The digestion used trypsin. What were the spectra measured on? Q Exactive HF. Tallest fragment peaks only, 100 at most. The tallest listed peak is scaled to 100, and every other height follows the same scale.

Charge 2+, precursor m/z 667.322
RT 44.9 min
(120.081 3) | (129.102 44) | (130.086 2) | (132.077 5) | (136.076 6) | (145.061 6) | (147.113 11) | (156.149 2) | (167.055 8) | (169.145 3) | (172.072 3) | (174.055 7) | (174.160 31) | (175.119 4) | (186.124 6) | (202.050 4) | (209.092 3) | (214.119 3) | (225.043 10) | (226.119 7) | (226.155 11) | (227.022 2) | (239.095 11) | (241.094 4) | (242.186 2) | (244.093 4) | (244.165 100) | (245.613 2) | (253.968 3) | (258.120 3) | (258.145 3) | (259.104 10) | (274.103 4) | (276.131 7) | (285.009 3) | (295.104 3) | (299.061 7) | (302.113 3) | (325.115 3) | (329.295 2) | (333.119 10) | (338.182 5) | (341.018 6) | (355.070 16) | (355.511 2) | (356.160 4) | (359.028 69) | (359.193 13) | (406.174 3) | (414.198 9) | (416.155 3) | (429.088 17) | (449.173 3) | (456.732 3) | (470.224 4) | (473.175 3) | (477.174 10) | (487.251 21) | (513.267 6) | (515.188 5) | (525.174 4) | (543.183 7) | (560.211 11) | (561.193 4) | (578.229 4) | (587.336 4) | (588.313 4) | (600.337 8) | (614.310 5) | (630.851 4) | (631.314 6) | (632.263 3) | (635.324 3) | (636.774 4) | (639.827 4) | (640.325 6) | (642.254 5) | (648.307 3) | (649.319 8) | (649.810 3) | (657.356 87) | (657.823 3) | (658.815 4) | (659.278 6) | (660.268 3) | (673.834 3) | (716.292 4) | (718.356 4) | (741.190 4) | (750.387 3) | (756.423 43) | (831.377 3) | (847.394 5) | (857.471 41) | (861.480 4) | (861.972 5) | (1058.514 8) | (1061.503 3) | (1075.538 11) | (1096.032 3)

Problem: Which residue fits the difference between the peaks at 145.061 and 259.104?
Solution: The step is 114.043; asparagine (N) has residue mass 114.043 and matches it.

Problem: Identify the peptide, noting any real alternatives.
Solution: SGNW[Dioxidation]TVGIQDPK
Confidence: strong, 90%

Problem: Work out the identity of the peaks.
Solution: 244.165 (y2), 657.356 (y6), 129.102 (y1-H2O), 756.423 (y7), 857.471 (y8), 487.251 (y4), 359.193 (y3), 560.211 (b5-H2O), 1075.538 (y9), 147.113 (y1), 226.155 (y2-H2O), 477.174 (b4), 259.104 (b3), 333.119 (internal-NW[Dioxidation]), 414.198 (internal-GIQD), 1058.514 (y9-NH3), 600.337 (y5), 659.278 (b6-H2O), 640.325 (y6-NH3), 145.061 (b2), 847.394 (b8), 561.193 (b5-NH3), 244.093 (internal-QD), 470.224 (y4-NH3), 658.815 (p-NH3^2), 241.094 (b3-H2O), 660.268 (b6-NH3), 258.145 (internal-TVG), 172.072 (internal-GN), 130.086 (y1-NH3)

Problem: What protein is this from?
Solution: FAD:protein FMN transferase (RI555_11810, A0AAW8WGB0, Lactiplantibacillus pentosus), residues 231 to 242 (other genes whose proteins hold it: 3).

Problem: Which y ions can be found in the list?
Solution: y1, y2, y3, y4, y5, y6, y7, y8 and y9.

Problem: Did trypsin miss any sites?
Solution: Zero missed sites.

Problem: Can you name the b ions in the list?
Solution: b2, b3, b4 and b8.